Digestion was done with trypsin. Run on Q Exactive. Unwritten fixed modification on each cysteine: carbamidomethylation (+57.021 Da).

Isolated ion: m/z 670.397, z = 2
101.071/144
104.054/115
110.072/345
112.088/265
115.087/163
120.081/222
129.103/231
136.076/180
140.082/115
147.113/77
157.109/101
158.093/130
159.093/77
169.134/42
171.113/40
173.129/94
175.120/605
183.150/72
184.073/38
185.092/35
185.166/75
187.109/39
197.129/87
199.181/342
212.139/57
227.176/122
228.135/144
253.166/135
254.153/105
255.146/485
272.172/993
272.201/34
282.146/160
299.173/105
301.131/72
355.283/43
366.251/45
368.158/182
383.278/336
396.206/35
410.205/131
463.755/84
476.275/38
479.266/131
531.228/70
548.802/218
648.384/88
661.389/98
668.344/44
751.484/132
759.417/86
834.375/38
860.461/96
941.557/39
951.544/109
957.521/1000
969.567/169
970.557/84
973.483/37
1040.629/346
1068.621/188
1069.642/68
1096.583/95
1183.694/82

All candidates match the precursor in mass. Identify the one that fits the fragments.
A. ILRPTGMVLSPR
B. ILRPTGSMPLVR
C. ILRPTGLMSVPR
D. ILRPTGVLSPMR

(C)

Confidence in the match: 0.99
Fragment matches:
imm. M: 104.054
imm. R-17: 112.088
y1-18: 157.109
y1-17: 158.093
int VP-28: 169.134
int GL: 171.113
y1: 175.120
int SV: 187.109
int VP: 197.129
a2: 199.181
b2: 227.176
y2-17: 255.146
y2: 272.172
a3: 355.283
b3-17: 366.251
b3: 383.278
b9-18^2: 476.275
y9^2: 479.266
y10-17^2: 548.802
precursor-18^2: 661.389
b7: 751.484
y7: 759.417
y8: 860.461
a9: 941.557
b9-18: 951.544
y9: 957.521
b9: 969.567
a10: 1040.629
b10: 1068.621
y10-17: 1096.583